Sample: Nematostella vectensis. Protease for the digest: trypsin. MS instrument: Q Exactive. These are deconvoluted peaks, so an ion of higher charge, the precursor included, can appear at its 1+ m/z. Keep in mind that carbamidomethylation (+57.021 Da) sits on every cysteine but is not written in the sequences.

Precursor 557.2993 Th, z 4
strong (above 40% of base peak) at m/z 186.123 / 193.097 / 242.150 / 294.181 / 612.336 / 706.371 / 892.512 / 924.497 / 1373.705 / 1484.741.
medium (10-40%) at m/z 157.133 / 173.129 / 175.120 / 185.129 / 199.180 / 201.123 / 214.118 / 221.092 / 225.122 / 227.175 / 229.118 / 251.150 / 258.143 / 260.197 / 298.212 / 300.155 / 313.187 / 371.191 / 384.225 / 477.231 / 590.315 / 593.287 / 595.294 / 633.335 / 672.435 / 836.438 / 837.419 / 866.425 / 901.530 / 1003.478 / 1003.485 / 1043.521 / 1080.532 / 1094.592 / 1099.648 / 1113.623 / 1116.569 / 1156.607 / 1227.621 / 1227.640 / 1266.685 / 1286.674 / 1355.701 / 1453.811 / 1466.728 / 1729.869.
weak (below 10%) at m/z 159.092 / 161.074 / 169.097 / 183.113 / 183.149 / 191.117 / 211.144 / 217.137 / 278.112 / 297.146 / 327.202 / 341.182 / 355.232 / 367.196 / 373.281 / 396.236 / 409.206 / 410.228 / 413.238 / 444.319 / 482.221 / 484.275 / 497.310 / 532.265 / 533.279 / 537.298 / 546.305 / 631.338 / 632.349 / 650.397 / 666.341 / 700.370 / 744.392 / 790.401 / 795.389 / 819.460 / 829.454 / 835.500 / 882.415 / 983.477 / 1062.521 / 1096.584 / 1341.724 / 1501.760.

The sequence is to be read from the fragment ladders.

Precursor m/z 557.2993 at 4+ works out to 2225.168 Da neutral mass.

y series, C-terminal residue first, counted from water plus a proton (19.018):
y2 294.181: +275.163 = tentatively F + K, order unknown
y3 409.206: +115.025 = D
y4 537.298: +128.092 = K
y5 666.341: +129.043 = E
y6 795.389: +129.048 = E
y7 866.425: +71.036 = A
y8 1003.485: +137.060 = H
y9 1116.569: +113.084 = L/I
y11 1286.674: +170.105 = tentatively A + V, or G + L/I, order unknown
y12 1373.705: +87.031 = S
y13 1501.760: +128.055 = Q
y15 1729.869: +228.109 = tentatively D + L/I, or E + V, or M + P, order unknown
What remains between the final y ion and the whole peptide (MH+)? 496.31 = a stretch of undetermined residues

b series, read from the N-terminus, beginning at a proton (1.007):
b2 242.150: +241.143 = tentatively L/I + Q, order unknown
b3 313.187: +71.037 = A
b4 384.225: +71.038 = A
b5 497.310: +113.085 = L/I
b6 612.336: +115.026 = D

Across the two ladders, b 612.336 to the complement of y 1501.760: 113.09 = L/I

What the steps support is [241.143]AALDLQS[170.105]LHAEEKD[275.163]; they leave the rest open. L stands for leucine or isoleucine, which have the same mass.

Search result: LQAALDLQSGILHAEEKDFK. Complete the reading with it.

241.143: LQ, 241.143 by calculation
170.105: GI, 170.106 by calculation
275.163: FK, 275.163 by calculation
The whole peptide comes to 2225.169 Da, against 2225.168 measured.

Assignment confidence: firm
Matched peaks: 294.18 -> y2, 409.21 -> y3, 537.30 -> y4, 666.34 -> y5, 795.39 -> y6, 866.43 -> y7, 1003.49 -> y8, 1116.57 -> y9, 1286.67 -> y11, 1373.71 -> y12, 1501.76 -> y13, 1729.87 -> y15, 242.15 -> b2, 313.19 -> b3, 384.23 -> b4, 497.31 -> b5, 612.34 -> b6, 1355.70 -> y12-H2O, 1484.74 -> y13-NH3, 225.12 -> b2-NH3, 367.20 -> b4-NH3, 258.14 -> internal SGI, 300.16 -> internal ALD, 371.19 -> internal AALD, 413.24 -> internal ALDL